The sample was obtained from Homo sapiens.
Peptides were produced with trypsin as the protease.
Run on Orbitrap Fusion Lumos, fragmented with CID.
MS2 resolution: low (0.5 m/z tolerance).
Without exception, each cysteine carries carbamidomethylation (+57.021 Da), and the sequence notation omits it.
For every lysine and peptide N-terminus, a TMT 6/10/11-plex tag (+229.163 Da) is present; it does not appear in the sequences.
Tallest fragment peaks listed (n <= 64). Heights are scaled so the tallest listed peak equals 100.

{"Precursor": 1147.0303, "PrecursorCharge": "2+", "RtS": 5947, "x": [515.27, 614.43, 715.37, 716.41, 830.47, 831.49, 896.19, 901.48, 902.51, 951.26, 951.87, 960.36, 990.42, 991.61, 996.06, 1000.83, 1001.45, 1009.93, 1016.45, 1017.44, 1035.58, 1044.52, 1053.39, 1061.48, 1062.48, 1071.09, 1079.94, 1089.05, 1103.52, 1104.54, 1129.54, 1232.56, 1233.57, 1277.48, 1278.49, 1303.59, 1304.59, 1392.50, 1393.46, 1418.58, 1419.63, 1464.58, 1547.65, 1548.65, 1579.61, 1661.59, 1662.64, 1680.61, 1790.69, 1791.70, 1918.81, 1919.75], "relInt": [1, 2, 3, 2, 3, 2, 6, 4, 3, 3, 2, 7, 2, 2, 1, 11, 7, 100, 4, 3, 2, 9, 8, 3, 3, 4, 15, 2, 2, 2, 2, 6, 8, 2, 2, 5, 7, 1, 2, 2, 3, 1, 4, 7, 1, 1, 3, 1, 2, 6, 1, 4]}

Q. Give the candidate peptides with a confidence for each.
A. LGDVTDADSEADENEQVSAV
Confidence: high, 99%

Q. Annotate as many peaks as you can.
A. 990.42 -> y9 | 1061.48 -> y10 | 1277.48 -> y12 | 1392.50 -> y13 | 515.27 -> b3 | 614.43 -> b4 | 715.37 -> b5 | 830.47 -> b6 | 901.48 -> b7 | 1016.45 -> b8 | 1103.52 -> b9 | 1232.56 -> b10 | 1303.59 -> b11 | 1418.58 -> b12 | 1547.65 -> b13 | 1790.69 -> b15 | 1918.81 -> b16 | 1044.52 -> y10-NH3 | 1662.64 -> y16-NH3 | 716.41 -> b5 isotope | 902.51 -> b7 isotope | 1017.44 -> b8 isotope | 1104.54 -> b9 isotope

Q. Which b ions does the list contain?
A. b3, b4, b5, b6, b7, b8, b9, b10, b11, b12, b13, b15 and b16.